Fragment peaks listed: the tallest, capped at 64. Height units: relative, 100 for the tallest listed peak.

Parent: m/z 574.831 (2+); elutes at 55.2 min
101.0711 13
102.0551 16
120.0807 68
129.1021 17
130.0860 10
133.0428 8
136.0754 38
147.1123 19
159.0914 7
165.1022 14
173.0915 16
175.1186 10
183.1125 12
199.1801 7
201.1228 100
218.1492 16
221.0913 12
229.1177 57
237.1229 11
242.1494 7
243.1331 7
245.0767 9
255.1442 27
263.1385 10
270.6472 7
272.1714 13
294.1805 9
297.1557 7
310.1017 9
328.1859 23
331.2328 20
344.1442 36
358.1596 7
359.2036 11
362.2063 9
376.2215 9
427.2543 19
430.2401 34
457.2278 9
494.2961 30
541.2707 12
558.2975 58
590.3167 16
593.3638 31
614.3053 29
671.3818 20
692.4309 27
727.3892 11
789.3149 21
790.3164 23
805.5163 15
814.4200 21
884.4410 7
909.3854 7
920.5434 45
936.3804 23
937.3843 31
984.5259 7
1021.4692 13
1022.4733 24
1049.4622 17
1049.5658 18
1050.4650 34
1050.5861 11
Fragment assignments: 147.1123 = y1 +K; 218.1492 = y2 +A; 331.2328 = y3 +L; 494.2961 = y4 +Y; 593.3638 = y5 +V; 692.4309 = y6 +V; 805.5163 = y7 +L; 920.5434 = y8 +D; 229.1177 = b2 +VE; 344.1442 = b3 +D; 457.2278 = b4 +L; 129.1021 = y1-H2O; 130.0860 = y1-NH3; 201.1228 = a2; 328.1859 = internal DLV; 358.1596 = internal EDL; 362.2063 = internal VVY; 376.2215 = internal VYL; 427.2543 = internal DLVV; 102.0551 = immonium E; 136.0754 = immonium Y
Best hit: VEDLVVYLAK (high, 99%)
Molecular formula: C54H89N11O16; Monoisotopic mass: 1147.6489 Da; Explained intensity: 43%; Cleavages seen: 8 of 9; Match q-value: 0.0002

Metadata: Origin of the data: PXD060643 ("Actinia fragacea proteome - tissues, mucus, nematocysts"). Sampled organism(s): Actinia fragacea. Recorded for this sample: extract: SDT buffer protein extract, trypsin digest. The digestion used trypsin. Instrument used: Q Exactive HF.